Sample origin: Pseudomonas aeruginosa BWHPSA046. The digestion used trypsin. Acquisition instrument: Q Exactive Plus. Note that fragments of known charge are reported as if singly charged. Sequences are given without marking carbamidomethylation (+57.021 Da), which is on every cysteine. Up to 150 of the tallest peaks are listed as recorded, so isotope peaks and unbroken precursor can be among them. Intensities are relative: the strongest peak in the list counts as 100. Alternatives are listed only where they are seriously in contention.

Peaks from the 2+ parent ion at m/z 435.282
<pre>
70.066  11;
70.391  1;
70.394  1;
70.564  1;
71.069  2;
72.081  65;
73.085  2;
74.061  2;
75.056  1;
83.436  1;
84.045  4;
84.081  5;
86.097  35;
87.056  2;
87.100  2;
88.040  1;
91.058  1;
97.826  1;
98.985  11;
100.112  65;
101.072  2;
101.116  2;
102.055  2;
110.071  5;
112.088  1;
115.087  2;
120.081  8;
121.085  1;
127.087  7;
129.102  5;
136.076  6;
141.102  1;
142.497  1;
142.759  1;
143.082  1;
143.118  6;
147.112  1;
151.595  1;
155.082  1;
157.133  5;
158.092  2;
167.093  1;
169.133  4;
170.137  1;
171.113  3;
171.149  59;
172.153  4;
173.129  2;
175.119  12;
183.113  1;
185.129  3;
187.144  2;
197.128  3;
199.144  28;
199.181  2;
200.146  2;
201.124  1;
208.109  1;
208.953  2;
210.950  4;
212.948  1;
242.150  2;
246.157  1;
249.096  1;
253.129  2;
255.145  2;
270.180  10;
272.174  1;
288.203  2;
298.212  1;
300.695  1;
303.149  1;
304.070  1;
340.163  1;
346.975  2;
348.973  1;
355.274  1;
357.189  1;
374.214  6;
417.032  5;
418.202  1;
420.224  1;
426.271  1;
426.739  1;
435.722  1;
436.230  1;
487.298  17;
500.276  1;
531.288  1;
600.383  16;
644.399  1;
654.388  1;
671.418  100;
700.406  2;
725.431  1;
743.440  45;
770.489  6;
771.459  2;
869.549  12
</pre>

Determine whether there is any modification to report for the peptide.
No, none.

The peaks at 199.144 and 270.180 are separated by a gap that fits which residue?
It works out to 71.036, which fits alanine (A) (residue mass 71.037).

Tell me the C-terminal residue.
R, that is, arginine.

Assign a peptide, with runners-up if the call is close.
  VVALLQAR | 0.99

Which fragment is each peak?
y6 671.418, imm(V) 72.081, a2 171.149, imm(L/I) 86.097, b2 199.144, y4 487.298, y5 600.383, y1 175.119, b3 270.180, y7 770.489, y3 374.214, internal VA-CO 143.118, internal AL-CO 157.133, imm(Q-NH3) 84.045, a2 M+1 172.153, internal VA 171.113, internal AL 185.129, imm(L/I) M+1 87.100, imm(Q) 101.072, internal LQ 242.150, y1-NH3 158.092, imm(V) M+1 73.085, b2 M+1 200.146, y2 246.157, y6-NH3 654.388, y5^2+ 300.695, internal ALL 298.212, imm(R-NH3) 112.088, y3-NH3 357.189, internal ALLQ 426.271

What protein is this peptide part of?
Antibiotic biosynthesis monooxygenase (GNQ48_23965, A0A0C6EUY9), residues 7 to 14 (shared; other genes: 3).

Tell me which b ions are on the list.
b2 and b3.

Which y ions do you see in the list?
y1, y2, y3, y4, y5, y6 and y7.